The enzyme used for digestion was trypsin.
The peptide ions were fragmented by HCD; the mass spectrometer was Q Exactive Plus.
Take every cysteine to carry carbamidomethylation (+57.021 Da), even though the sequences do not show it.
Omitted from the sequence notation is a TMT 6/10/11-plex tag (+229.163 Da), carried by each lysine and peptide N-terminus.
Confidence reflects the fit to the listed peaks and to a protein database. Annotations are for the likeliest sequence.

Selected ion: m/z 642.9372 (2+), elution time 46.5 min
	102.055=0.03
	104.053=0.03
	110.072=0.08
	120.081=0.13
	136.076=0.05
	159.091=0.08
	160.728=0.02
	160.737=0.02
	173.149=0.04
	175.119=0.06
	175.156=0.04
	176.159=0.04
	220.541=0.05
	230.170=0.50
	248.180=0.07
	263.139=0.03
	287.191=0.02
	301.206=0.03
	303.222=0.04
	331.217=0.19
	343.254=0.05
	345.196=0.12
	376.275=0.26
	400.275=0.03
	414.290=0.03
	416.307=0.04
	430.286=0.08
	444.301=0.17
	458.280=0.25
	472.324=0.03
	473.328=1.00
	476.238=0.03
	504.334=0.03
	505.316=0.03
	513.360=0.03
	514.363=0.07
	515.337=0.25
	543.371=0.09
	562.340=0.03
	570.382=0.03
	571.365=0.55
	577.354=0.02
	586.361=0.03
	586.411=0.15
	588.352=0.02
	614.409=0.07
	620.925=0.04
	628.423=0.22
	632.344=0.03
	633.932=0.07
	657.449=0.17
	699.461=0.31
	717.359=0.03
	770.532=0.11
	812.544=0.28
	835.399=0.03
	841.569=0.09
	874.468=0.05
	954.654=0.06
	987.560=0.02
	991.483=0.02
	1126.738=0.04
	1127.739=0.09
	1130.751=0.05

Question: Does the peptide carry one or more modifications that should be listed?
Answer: No, none to report.

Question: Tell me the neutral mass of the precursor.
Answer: 1283.860 Da [(m/z − 1.00728) × 2].

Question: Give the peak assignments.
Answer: y1 at 376.275, y2 at 473.328, y3 at 586.411, y4 at 657.449, y5 at 770.532, y6 at 841.569, y7 at 954.654, b1 at 331.217, b2 at 444.301, b3 at 515.337, b4 at 628.423, b5 at 699.461, b6 at 812.544, a1 at 303.222, a2 at 416.307, prec-H2O 2+ at 633.932, whole tag at 230.170

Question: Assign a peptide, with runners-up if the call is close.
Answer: TLALALPK
Confidence in the match: firm

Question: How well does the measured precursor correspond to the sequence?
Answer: Since the calculated m/z is 642.9364, the error works out to +1.2 ppm.

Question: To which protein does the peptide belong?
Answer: Carbamoyltransferase (hypF, A0ABX6NK27), residues 756 to 763.

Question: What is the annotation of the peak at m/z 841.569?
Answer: Peak m/z 841.569 -> y6: the last 6 residues (ALALPK), charge 1+.

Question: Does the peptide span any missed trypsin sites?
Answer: The peptide contains none.